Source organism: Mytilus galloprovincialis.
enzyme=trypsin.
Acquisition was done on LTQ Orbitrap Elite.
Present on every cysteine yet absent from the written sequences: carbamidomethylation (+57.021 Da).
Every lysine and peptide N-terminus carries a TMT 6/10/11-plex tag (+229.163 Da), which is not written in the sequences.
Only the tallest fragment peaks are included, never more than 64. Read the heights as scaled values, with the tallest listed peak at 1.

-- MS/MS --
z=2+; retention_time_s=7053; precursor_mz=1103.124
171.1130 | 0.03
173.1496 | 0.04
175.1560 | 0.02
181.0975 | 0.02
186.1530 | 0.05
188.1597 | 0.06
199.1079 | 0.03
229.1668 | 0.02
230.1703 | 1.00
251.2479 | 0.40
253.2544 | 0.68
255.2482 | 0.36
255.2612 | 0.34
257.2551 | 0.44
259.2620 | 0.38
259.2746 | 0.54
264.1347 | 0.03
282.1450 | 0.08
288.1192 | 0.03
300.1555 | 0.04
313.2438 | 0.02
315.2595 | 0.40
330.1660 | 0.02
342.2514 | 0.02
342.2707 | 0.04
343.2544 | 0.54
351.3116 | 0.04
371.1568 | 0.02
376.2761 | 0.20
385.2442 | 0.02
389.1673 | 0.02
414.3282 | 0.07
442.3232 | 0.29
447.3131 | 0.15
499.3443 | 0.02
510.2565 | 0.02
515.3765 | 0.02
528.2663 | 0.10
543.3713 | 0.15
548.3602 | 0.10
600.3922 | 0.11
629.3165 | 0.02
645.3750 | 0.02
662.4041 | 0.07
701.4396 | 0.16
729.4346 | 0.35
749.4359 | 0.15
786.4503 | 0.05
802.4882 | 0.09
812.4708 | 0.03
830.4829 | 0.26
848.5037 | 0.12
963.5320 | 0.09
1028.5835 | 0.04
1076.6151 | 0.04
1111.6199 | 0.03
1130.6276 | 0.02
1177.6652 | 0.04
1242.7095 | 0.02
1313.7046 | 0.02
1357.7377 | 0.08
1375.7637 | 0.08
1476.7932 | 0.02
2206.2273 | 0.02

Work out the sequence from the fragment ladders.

The precursor at m/z 1103.124, charge 2+, has a neutral mass of 2204.233 Da.

The y-ion series, read from the C-terminus, with a start of 19.018 (water plus a proton):
y1 376.2761: +357.2583 = K(+229.16)
y2 447.3131: +71.0370 = A
y3 548.3602: +101.0471 = T
y4 662.4041: +114.0439 = N
y5 749.4359: +87.0318 = S
y6 848.5037: +99.0678 = V
y7 963.5320: +115.0283 = D
y8 1076.6151: +113.0831 = L/I
y9 1177.6652: +101.0501 = T
y11 1375.7637: +198.0985 = a mass that would fit P + T
MH+ - last y ion: 829.48 = an unresolved gap

b ions: N-terminus first, starting mass one proton (1.007):
b1 343.2544: +342.2471 = L/I with the terminal +229.16
b2 442.3232: +99.0688 = V
b3 543.3713: +101.0481 = T
b4 600.3922: +57.0209 = G
b5 729.4346: +129.0424 = E
b6 830.4829: +101.0483 = T
b8 1028.5835: +198.1006 = a mass that would fit P + T
b10 1242.7095: +214.1260 = a mass that would fit L/I + T
b11 1357.7377: +115.0282 = D

These steps get as far as LVTGET(198.1006 Da)TLDVSNTAK, leaving the gaps open. Each L may be isoleucine.

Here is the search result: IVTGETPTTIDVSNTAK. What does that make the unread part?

The gap of 198.1006 is PT, calculated 198.100.
Calculated mass 2204.231 Da; observed 2204.233 Da.

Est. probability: 0.99
Assigned peaks:
intact tag 230.1703
int. TPT-H2O 282.1450
int. TGE 288.1192
int. TPT 300.1555
a1 315.2595
int. TID 330.1660
b1 343.2544
y1 376.2761
int. TGET 389.1673
a2 414.3282
b2 442.3232
y2 447.3131
a3 515.3765
int. PTTID 528.2663
b3 543.3713
y3 548.3602
b4 600.3922
y4-NH3 645.3750
y4 662.4041
a5 701.4396
b5 729.4346
y5 749.4359
a6 802.4882
b6-H2O 812.4708
b6 830.4829
y6 848.5037
y7 963.5320
b8 1028.5835
y8 1076.6151
b9-H2O 1111.6199
y9 1177.6652
b10 1242.7095
b11 1357.7377
y11 1375.7637